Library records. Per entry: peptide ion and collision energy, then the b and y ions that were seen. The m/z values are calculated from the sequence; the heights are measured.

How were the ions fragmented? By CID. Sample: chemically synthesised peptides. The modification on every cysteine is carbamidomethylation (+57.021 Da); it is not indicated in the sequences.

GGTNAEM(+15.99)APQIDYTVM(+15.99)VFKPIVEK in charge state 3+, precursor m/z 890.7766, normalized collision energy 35
962.018   100% [y16++]
997.537   51% [y17++]
1135.576   47% [y19++]
1071.055   24% [y18++]
1171.095   23% [y20++]
713.456   9% [y6+]
748.293   8% [b8+]
849.463   7% [y14++]
1228.116   6% [y21++]
585.361   5% [y5+]
792.921   5% [y13++]
860.524   5% [y7+]
1106.628   5% [y9+]
1198.087   5% [b22++]
677.256   4% [b7+]
401.178   3% [b5+]
735.407   3% [y12++]
913.492   3% [y15++]
1092.011   3% [b20++]
1205.696   3% [y10+]
530.221   2% [b6+]
553.818   2% [y9++]
845.346   2% [b9+]
959.592   2% [y8+]
1086.488   2% [b11+]
1201.515   2% [b12+]
330.141   1% [b4+]
375.224   1% [y3+]
603.352   1% [y10++]
653.876   1% [y11++]
973.404   1% [b10+]
1262.609   1% [b23++]

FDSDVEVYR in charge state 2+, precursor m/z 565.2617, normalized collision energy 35
867.421   100% [y7+]
263.103   46% [b2+]
665.362   46% [y5+]
437.251   40% [y3+]
338.182   36% [y2+]
780.389   22% [y6+]
465.162   20% [b4+]
792.341   12% [b7+]
982.448   12% [y8+]
693.273   10% [b6+]
350.135   9% [b3+]
175.119   7% [y1+]
955.404   6% [b8+]
434.214   3% [y7++]
566.293   3% [y4+]
333.184   1% [y5++]
491.727   1% [y8++]

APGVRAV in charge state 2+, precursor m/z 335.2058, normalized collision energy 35
299.687   100% [y6++]
501.314   44% [y5+]
169.097   12% [b2+]
345.224   3% [y3+]
598.367   3% [y6+]
251.161   2% [y5++]
276.666   2% [b6++]
325.187   2% [b4+]
444.293   2% [y4+]